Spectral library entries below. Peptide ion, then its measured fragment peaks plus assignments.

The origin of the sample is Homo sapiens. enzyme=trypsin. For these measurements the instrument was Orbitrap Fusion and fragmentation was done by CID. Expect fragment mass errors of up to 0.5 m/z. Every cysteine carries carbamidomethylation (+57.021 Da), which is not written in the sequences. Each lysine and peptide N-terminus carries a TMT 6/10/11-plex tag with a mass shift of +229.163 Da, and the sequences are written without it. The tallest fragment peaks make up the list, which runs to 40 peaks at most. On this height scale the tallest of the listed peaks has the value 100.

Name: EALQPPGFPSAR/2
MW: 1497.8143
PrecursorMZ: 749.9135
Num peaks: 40
359.24 6 b1
376.35 3
430.27 10 y4 or b2
515.41 3 a3
543.32 14 b3
544.27 3 b3 isotope
560.34 3 y5-NH3
643.56 7
671.51 54 b4
695.33 21
696.51 52
714.35 7 y7-NH3
715.06 6
716.69 15
717.99 100
723.21 2
728.31 10
729.39 3
731.17 7 y7
732.17 6
733.43 3
738.08 2
739.02 2
741.18 15 parent-H2O 2+
768.23 2 b5
810.26 3 y8-H2O
811.35 4 y8-NH3
828.29 49 y8
829.34 10 y8 isotope
939.35 4 y9-NH3
956.21 9 y9
957.36 3 y9 isotope
1069.51 12 y10 or b8
1140.29 5
1141.39 3
1269.38 2
1341.50 5
1342.55 4
1343.52 4
1344.50 4
Confidence in the match: confident

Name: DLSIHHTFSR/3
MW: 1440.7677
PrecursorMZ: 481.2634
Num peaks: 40
175.13 8 y1
230.14 4
310.68 4
324.25 5 y5 2+
342.20 11
343.23 5
376.29 8
399.90 4
423.90 4
428.19 5
429.26 6
430.39 7 a2
437.22 13
446.11 6
449.14 17 y7 2+
450.48 15
453.20 5
457.24 4
458.22 49 b2
459.54 9
460.72 4
463.26 10
465.92 4
466.88 21 b6 2+
469.24 10
471.16 18
472.71 83
475.30 34 parent-H2O 3+
489.16 5
492.89 100 y8 2+
506.32 6
541.40 5
550.42 7
590.84 5 b8 2+
620.61 24
634.43 24 b9 2+
643.52 86
688.44 4
710.45 41
798.34 4
Confidence in the match: probable